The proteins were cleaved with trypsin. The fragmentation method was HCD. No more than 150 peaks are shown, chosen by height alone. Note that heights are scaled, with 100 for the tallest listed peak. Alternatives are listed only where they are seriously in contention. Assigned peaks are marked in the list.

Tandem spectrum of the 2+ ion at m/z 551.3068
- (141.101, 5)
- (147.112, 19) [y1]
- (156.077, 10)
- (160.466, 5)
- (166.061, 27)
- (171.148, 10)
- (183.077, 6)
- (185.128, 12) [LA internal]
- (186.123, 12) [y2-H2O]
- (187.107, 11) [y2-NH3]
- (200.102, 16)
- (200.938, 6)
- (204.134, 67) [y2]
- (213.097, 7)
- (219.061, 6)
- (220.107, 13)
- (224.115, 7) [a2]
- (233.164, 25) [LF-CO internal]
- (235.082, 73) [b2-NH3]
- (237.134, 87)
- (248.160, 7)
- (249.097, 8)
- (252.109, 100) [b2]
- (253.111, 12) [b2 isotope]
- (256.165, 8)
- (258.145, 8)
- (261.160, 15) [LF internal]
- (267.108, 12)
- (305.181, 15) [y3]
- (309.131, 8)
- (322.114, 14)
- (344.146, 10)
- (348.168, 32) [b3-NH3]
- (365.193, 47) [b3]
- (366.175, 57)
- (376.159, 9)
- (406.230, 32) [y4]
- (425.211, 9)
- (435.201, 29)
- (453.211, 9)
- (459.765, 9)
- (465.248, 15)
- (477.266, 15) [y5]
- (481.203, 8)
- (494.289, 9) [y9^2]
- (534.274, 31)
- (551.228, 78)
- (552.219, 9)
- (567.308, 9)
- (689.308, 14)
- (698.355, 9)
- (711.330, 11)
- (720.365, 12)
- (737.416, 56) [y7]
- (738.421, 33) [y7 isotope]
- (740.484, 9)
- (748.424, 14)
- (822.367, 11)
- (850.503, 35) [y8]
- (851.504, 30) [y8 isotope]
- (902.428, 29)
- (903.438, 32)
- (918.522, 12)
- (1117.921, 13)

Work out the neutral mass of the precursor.
Multiplying (m/z − 1.00728) by 2 gives a neutral mass of 1100.599 Da.

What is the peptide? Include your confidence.
NHLFLATTGK
Match probability: 99%

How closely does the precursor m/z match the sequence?
The mass error is +1.1 ppm, as the calculated m/z is 551.3062.

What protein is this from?
Putative serine/threonine protein kinase (Bd2869, Q6MJB2, Bdellovibrio bacteriovorus), residues 406 to 415.

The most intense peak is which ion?
m/z 252.109: b2, the first 2 residues (NH), charge 1+.

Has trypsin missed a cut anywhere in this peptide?
No site was missed.